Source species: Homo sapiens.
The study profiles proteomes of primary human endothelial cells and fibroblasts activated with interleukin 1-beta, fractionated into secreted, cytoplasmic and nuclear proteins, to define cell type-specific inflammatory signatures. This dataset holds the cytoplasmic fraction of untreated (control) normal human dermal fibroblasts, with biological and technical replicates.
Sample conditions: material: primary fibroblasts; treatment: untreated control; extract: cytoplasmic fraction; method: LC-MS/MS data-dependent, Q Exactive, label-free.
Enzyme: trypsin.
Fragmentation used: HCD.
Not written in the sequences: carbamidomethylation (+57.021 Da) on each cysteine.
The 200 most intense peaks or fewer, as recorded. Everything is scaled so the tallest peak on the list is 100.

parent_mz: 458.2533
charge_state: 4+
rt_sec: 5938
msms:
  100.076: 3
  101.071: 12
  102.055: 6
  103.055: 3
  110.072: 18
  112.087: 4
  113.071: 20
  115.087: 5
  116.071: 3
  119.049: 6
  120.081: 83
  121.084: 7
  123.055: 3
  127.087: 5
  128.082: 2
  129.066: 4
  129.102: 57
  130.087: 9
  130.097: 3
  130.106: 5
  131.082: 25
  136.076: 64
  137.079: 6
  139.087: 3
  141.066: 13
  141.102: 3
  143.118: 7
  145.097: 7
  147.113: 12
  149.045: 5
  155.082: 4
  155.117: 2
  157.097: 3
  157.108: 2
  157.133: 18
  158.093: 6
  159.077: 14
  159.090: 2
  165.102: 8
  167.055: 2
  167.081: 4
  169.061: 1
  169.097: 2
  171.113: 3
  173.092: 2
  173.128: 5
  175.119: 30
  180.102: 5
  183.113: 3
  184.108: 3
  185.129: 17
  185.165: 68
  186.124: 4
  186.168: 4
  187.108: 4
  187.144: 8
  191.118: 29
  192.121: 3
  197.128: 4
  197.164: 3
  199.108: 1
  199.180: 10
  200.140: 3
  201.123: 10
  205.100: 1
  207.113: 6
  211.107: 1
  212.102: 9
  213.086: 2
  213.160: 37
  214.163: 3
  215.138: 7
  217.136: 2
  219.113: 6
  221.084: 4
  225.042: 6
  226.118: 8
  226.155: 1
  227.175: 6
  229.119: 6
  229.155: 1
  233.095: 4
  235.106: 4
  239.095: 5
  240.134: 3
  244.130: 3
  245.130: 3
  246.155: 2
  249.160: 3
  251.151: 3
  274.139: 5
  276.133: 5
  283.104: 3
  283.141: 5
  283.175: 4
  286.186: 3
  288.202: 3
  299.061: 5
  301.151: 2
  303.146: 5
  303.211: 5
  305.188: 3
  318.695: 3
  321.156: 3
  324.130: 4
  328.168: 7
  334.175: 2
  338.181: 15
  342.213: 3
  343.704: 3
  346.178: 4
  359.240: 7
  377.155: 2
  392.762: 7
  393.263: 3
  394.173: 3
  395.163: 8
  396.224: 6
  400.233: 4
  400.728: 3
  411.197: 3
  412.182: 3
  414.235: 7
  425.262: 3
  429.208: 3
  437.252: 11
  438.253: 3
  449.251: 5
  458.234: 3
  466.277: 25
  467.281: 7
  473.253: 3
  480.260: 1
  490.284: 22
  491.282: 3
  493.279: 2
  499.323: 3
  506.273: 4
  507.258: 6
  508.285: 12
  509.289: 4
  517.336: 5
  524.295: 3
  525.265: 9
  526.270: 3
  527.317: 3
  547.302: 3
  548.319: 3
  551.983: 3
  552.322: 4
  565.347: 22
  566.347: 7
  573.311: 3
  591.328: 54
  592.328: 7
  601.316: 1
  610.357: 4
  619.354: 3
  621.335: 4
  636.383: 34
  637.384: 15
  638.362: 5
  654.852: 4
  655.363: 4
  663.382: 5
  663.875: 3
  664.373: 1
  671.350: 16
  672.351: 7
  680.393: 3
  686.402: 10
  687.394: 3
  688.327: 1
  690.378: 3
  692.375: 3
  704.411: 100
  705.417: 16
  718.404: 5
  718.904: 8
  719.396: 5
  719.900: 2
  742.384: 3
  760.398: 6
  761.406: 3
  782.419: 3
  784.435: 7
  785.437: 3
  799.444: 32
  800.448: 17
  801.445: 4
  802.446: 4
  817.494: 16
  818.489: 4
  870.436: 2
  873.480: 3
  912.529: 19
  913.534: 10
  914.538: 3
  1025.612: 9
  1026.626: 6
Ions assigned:
101.071  imm. Q
112.087  imm. R-NH3
120.081  imm. F
121.084  imm. F M+1
129.102  y1-H2O
130.087  y1-NH3
130.106  y1-H2O M+1
131.082  a2
136.076  imm. Y
137.079  imm. Y M+1
141.066  b2-H2O
147.113  y1
159.077  b2
212.102  b3-H2O
283.175  y4++
286.186  y2-NH3
301.151  internal-GDK
303.211  y2
318.695  y5++
334.175  internal-YAV
414.235  internal-GDKL
429.208  internal-QGDK
449.251  y3-NH3
466.277  y3
467.281  y3 M+1
548.319  y4-NH3
565.347  y4
566.347  y4 M+1
619.354  y5-NH3
636.383  y5
637.384  y5 M+1
663.382  y11++
718.404  y12-H2O++
718.904  y12-NH3++
782.419  y6-NH3
799.444  y6
800.448  y6 M+1
801.445  y6 M+2
802.446  y6 M+3
912.529  y7
913.534  y7 M+1
914.538  y7 M+2
1025.612  y8
Candidates, best first: {"GTAFQGDKLLYAVYRK": "99%"}
PTMs: none; Molecular formula: C85H132N22O23; Theoretical neutral mass: 1828.9836 Da; Precursor error: +0.3 ppm; Share of listed intensity explained: 36%; Bond coverage: 10 of 15; From protein: Prolyl endopeptidase FAP (FAP, Q12884); Location: 576-591; Species: Homo sapiens